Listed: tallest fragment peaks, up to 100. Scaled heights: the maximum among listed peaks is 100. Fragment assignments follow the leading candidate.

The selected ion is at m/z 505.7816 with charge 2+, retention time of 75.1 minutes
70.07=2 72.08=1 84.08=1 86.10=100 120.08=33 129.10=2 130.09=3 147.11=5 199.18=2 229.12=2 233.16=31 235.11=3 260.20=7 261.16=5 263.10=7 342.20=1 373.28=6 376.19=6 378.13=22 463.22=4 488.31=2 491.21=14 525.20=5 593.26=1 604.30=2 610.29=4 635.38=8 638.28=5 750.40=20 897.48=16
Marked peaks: 147.11 y1; 260.20 y2; 373.28 y3; 488.31 y4; 635.38 y5; 750.40 y6; 897.48 y7; 261.16 b2; 376.19 b3; 638.28 b5; 129.10 y1-H2O; 130.09 y1-NH3; 233.16 a2; 610.29 a5; 229.12 internal DL; 235.11 internal FD-CO; 263.10 internal FD; 342.20 internal DLI; 378.13 internal DFD; 491.21 internal DFDL; 525.20 internal FDFD; 84.08 imm K-NH3; 86.10 imm L/I; 120.08 imm F
Rank 1: IFDFDLIK, secure
Modifications: none; Formula: C50H75N9O13; Precursor error: +0.2 ppm; Bond coverage: 7 of 7; Protein match: Phosphoglucomutase (SMACR_04221, A0A8S8ZTC5); Residues: 193-200; Residues whose order the peaks leave open: none

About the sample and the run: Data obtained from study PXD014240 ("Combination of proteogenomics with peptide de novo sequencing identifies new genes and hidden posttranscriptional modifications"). Source species: Sordaria macrospora. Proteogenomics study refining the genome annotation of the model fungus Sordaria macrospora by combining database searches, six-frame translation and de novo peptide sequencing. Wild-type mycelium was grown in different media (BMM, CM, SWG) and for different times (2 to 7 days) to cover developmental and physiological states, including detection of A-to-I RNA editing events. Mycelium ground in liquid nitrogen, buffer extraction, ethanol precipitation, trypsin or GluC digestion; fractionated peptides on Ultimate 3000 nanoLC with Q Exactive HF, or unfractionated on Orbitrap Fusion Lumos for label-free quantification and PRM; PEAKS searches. The sample: strain: R19027 (wild type); genotype: wild type; genome: PRJNA391581; material: mycelium; time: 7 days; medium: BMM liquid medium; method: trypsin digestion, pH 8. Proteolytic enzyme: trypsin.